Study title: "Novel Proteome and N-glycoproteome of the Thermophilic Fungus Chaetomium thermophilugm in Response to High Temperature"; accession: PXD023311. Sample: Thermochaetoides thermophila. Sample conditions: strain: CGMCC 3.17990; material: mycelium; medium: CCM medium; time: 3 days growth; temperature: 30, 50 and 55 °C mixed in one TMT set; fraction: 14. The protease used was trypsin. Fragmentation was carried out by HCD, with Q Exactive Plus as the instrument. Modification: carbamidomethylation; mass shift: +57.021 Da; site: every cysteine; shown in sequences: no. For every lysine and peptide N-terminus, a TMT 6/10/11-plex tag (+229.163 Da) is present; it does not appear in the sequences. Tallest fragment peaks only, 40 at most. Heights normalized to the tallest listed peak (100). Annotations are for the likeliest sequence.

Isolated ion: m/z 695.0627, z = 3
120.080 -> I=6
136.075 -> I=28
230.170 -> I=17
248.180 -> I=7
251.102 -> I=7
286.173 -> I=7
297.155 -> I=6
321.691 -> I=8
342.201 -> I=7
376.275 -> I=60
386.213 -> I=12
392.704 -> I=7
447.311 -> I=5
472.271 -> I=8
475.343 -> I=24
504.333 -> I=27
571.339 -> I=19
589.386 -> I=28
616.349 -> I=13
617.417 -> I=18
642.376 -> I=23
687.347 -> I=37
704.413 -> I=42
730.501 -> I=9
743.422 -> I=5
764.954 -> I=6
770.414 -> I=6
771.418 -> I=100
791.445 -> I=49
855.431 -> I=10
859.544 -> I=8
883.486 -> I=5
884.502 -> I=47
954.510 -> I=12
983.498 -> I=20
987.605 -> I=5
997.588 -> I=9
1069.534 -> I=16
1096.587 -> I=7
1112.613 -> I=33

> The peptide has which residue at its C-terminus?
Residue: lysine (K).

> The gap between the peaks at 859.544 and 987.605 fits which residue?
Observed 128.061, residue mass 128.059, matched to glutamine (Q).

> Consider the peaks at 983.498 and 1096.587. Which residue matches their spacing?
Spacing 113.089 -> leucine or isoleucine (L/I), residue mass 113.084.

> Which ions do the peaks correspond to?
y1 +K	376.275
y2 +Q	504.333
y3 +I	617.417
y4 +L	730.501
y5 +E	859.544
y6 +Q	987.605
b4	687.347
b6 +PA	855.431
b7 +Q	983.498
b8 +I	1096.587
internal-PAQ	297.155
intact tag	230.170

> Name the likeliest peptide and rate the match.
#1 DVQDPAQIQELIQK (99%)

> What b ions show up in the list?
b4, b6, b7 and b8.

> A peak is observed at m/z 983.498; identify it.
m/z 983.498 corresponds to b7, i.e. the first 7 residues (DVQDPAQ), charge 1+.